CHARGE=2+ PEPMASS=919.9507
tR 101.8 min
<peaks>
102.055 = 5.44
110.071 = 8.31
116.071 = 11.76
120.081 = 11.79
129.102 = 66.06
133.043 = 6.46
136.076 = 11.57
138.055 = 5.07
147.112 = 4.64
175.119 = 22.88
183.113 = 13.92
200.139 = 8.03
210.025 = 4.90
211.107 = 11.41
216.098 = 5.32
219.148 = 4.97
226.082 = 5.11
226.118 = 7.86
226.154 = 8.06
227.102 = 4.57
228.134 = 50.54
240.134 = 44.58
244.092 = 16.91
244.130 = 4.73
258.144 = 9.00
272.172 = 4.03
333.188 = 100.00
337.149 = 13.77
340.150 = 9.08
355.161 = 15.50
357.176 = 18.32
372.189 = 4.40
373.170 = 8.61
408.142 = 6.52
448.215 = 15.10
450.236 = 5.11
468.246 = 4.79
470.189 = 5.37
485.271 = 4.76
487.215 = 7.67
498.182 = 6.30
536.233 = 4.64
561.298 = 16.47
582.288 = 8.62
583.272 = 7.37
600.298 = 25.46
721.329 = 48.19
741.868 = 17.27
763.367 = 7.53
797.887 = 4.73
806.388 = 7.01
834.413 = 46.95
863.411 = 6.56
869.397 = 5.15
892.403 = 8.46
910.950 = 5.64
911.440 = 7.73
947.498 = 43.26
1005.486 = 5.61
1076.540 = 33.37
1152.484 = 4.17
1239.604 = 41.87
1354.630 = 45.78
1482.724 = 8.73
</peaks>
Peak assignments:
mz,ion
175.119,y1+
333.188,y3+
448.215,y4+
561.298,y5+
721.329,y6+
834.413,y7+
947.498,y8+
1076.540,y9+
1239.604,y10+
1354.630,y11+
1482.724,y12+
741.868,y12++
806.388,y13++
863.411,y14++
228.134,b2+
357.176,b3+
485.271,b4+
600.298,b5+
763.367,b6+
892.403,b7+
1005.486,b8+
211.107,b2-NH3+
340.150,b3-NH3+
468.246,b4-NH3+
582.288,b5-H2O+
583.272,b5-NH3+
200.139,a2+
910.950,p-H2O++
911.440,p-NH3++
216.098,internal-NE-CO
226.082,internal-NE-H2O
240.134,internal-EK-H2O
244.092,internal-NE
244.130,internal-KD
258.144,internal-EK
355.161,internal-EKD-H2O
372.189,internal-NEK
373.170,internal-EKD
408.142,internal-DYE
487.215,internal-NEKD
536.233,internal-EKDY
102.055,imm. E
133.043,imm. C(cam)
136.076,imm. Y
Best hit: LNEKDYELLC(+57.02)LDGTR
Confidence: firm
Calculated mass: 1837.8880 Da; Precursor mass error: -0.6 ppm; Backbone bonds with an ion: 13 of 14; Organism: Homo sapiens

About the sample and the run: The biological source of the sample is Homo sapiens. Fragmentation was done with HCD.